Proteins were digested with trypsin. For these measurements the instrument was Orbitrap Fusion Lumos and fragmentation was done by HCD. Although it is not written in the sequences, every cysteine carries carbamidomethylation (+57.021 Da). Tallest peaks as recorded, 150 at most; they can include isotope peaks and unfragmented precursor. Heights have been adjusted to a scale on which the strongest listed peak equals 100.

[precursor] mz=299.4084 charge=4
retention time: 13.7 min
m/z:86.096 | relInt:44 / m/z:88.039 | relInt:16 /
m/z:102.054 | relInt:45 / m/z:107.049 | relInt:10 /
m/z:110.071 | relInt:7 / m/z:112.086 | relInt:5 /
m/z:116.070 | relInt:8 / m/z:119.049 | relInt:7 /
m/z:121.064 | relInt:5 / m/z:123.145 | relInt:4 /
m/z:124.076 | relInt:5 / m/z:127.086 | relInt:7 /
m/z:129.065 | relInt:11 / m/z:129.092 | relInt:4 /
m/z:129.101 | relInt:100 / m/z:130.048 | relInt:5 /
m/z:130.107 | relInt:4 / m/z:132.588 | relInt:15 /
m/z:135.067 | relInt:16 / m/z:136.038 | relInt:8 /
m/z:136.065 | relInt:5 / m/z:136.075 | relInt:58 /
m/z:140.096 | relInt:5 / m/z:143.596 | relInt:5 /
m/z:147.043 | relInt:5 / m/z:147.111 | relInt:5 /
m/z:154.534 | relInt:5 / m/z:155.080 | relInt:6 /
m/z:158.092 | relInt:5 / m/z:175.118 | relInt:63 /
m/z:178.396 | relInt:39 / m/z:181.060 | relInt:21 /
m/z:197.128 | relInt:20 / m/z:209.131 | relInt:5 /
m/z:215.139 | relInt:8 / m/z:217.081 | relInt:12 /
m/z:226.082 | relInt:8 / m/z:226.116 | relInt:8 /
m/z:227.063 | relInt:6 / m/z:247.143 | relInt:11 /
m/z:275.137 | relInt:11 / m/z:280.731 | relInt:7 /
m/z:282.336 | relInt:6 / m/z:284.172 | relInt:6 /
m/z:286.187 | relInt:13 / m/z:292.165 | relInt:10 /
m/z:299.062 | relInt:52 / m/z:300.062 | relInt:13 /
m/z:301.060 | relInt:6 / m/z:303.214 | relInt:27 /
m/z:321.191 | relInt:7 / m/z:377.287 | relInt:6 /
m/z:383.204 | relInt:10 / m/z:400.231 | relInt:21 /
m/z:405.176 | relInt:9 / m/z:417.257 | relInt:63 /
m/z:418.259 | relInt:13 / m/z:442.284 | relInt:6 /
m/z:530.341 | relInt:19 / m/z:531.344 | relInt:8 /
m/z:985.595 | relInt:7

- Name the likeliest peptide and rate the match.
  KYEDEINKR (secure)

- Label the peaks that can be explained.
  86.096 -> immonium L/I, 88.039 -> immonium D, 102.054 -> immonium E, 112.086 -> immonium R-NH3, 136.075 -> immonium Y, 143.596 -> y2-NH3++, 158.092 -> y1-NH3+, 175.118 -> y1+, 209.131 -> y3++, 275.137 -> b2-NH3+, 286.187 -> y2-NH3+, 292.165 -> b2+, 303.214 -> y2+, 321.191 -> y5-H2O++, 400.231 -> y3-NH3+, 417.257 -> y3+, 418.259 -> y3+ isotope, 530.341 -> y4+, 531.344 -> y4+ isotope

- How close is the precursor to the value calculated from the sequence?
  Theory gives m/z 299.4083; the error is then +0.4 ppm.

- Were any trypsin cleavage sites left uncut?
  The chain stayed uncut after K1 and K8, which makes 2.